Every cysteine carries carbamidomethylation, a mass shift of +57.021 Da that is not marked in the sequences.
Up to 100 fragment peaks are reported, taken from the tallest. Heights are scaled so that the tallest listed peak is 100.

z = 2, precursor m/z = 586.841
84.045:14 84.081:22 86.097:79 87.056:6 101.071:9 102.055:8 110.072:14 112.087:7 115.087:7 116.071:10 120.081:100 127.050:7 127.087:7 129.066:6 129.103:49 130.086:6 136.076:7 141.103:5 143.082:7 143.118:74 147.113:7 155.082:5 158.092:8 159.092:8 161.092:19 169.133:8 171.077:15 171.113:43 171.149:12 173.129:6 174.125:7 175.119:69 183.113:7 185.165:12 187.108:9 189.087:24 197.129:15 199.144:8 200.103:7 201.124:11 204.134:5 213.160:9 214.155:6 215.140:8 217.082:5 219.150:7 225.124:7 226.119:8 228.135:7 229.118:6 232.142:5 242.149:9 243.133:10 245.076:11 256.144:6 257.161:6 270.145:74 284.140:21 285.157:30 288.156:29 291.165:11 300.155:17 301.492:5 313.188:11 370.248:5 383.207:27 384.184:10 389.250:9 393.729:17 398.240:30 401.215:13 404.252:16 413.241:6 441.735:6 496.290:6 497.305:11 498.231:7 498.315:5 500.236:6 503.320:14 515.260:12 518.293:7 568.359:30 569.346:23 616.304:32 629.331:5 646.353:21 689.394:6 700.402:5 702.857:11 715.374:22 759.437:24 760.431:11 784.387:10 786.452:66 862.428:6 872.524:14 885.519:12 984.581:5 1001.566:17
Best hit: TSVVPWVLSGK (prob. 99%)
Modified residues: none; Monoisotopic mass: 1171.6601 Da; Matched intensity: 33%; Bond coverage: 9 of 10; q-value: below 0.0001
Fragment annotation: imm K-NH3 (84.08); imm L/I (86.10); y(1)-H2O+ (129.10); y(1)-NH3+ (130.09); y(1)+ (147.11); imm W (159.09); a(2)+ (161.09); b(2)-H2O+ (171.08); y(2)-NH3+ (187.11); b(2)+ (189.09); y(2)+ (204.13); b(3)-H2O+ (270.15); b(3)+ (288.16); y(3)+ (291.17); int VPW (383.21); y(7)++ (393.73); y(4)+ (404.25); int PWVL (496.29); y(5)+ (503.32); y(6)+ (689.39); y(7)+ (786.45); y(8)+ (885.52); y(9)+ (984.58)

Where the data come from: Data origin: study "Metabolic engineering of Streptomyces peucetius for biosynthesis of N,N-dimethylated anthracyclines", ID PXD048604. The sample originates from Streptomyces peucetius subsp. caesius. For digestion, trypsin was used. Acquired on Q Exactive HF with HCD.